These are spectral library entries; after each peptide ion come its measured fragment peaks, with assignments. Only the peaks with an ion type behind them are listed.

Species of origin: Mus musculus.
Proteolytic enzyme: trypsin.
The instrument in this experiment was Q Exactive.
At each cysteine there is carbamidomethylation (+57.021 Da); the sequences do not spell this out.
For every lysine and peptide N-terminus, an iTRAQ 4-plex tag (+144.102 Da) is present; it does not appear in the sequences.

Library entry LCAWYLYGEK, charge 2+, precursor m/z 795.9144
(133.043, 6)[immonium C(cam)] (136.076, 37)[immonium Y]
(145.108, 52)[whole tag] (159.092, 12)[immonium W]
(230.198, 14)[a1] (232.075, 8)[int. CA]
(249.159, 6)[int. YL-CO] (258.123, 9)[int. AW]
(258.193, 21)[b1] (277.155, 7)[int. YL]
(291.215, 100)[y1] (322.155, 8)[int. WY-CO]
(350.151, 7)[int. WY] (390.230, 11)[a2]
(402.247, 10)[y2-H2O] (418.154, 15)[int. CAW]
(418.224, 41)[b2] (420.256, 17)[y2]
(421.185, 7)[int. AWY] (461.267, 11)[a3]
(477.279, 67)[y3] (489.261, 66)[b3]
(640.342, 65)[y4] (647.346, 28)[a4]
(675.339, 29)[b4] (753.427, 35)[y5]
(838.404, 21)[b5] (916.490, 27)[y6]
(951.482, 8)[b6] (1102.566, 14)[y7]
Conf.: 0.99

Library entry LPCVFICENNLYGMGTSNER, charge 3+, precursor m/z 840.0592
(120.081, 98)[immonium F] (133.043, 26)[immonium C(cam)]
(136.076, 70)[immonium Y] (145.109, 46)[whole tag]
(158.092, 13)[y1-NH3] (175.119, 77)[y1]
(244.092, 18)[int. EN] (258.091, 23)[int. PC]
(258.194, 34)[b1] (290.081, 21)[int. CE]
(357.160, 37)[int. PCV] (404.123, 18)[int. CEN]
(504.226, 28)[int. PCVF] (515.276, 29)[b3]
(614.345, 47)[b4] (617.312, 13)[int. PCVFI]
(663.305, 45)[y6] (761.415, 73)[b5]
(794.341, 17)[y7] (851.366, 100)[y8]
(874.496, 42)[b6] (1014.429, 66)[y9]
Conf.: 0.99

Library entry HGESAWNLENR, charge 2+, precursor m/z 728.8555
(110.071, 48)[immonium H] (145.109, 77)[whole tag]
(158.092, 17)[y1-NH3] (159.092, 17)[immonium W]
(175.119, 100)[y1] (272.134, 26)[y2-NH3]
(282.168, 27)[b1] (289.162, 56)[y2]
(468.232, 14)[b3] (531.286, 17)[y4]
(626.303, 22)[b5] (645.332, 19)[y5]
(831.412, 18)[y6] (989.483, 39)[y8]
(1175.542, 67)[y10]
Conf.: 0.99

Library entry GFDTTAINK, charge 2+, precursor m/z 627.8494
(120.081, 12)[immonium F] (145.108, 71)[whole tag]
(202.129, 21)[b1] (291.215, 100)[y1]
(321.204, 12)[a2] (349.199, 14)[b2]
(405.257, 45)[y2] (464.227, 72)[b3]
(518.342, 18)[y3] (589.380, 18)[y4]
(648.310, 13)[b5-H2O] (690.428, 14)[y5]
(719.347, 13)[b6-H2O] (737.360, 18)[b6]
(791.474, 23)[y6]
Conf.: 0.99

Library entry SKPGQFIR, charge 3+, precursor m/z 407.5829
(112.087, 12)[immonium R-NH3] (120.081, 40)[immonium F]
(145.108, 64)[whole tag] (158.093, 24)[y1-NH3]
(175.119, 100)[y1] (204.146, 14)[a1]
(232.141, 14)[b1] (271.176, 13)[y2-NH3]
(283.140, 36)[int. PGQ] (301.199, 45)[b3 2+]
(329.710, 14)[b4 2+] (393.739, 42)[b5 2+]
(430.208, 18)[int. PGQF] (435.272, 12)[y3]
(495.305, 12)[y7 2+] (620.353, 24)[y5]
(700.378, 15)[y6-NH3] (717.405, 96)[y6]
Conf.: 0.99